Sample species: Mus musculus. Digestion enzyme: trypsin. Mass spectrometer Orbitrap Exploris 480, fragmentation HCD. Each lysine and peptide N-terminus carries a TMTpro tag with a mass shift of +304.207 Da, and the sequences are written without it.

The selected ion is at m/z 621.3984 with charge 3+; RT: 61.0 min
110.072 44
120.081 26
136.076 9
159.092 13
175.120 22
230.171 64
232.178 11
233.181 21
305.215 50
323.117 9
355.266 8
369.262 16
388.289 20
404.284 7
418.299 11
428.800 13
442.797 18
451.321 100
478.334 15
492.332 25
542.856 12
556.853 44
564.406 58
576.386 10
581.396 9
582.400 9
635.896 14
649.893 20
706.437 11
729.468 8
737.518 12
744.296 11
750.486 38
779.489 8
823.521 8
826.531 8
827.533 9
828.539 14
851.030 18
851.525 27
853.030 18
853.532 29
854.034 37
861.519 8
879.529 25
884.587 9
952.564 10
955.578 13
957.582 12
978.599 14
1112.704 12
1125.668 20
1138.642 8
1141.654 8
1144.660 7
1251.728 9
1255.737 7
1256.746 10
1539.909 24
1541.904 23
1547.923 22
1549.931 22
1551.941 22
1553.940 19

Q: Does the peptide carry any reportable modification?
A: Nope.

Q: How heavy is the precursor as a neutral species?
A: That works out to 1861.173 Da: (m/z − 1.00728) × 3.

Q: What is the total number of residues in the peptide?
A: A total of 7 residues.

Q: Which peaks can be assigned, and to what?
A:
451.32	y1
564.41	y2
305.22	intact tag
556.85	b4²⁺
750.49	y3
120.08	imm F
492.33	b3²⁺
879.53	y4
649.89	b5²⁺
1125.67	y6
442.80	b2²⁺
369.26	b1²⁺
978.60	y5
159.09	imm W
1112.70	b4
737.52	b1
706.44	b6²⁺
884.59	b2
861.52	y4-H2O

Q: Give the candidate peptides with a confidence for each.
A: KFVEWLK
Estimated confidence: 99%

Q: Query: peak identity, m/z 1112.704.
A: The ion b4 gives the peak at m/z 1112.704; it corresponds to the first 4 residues (KFVE), charge 1+.

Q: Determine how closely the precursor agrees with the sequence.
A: Referenced to the computed m/z of 621.3955, the error is +4.6 ppm.

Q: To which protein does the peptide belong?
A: eIF5-mimic protein 2 (Bzw1, Q9CQC6), residues 399 to 405.

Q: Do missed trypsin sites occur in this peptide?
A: 1, namely after K1.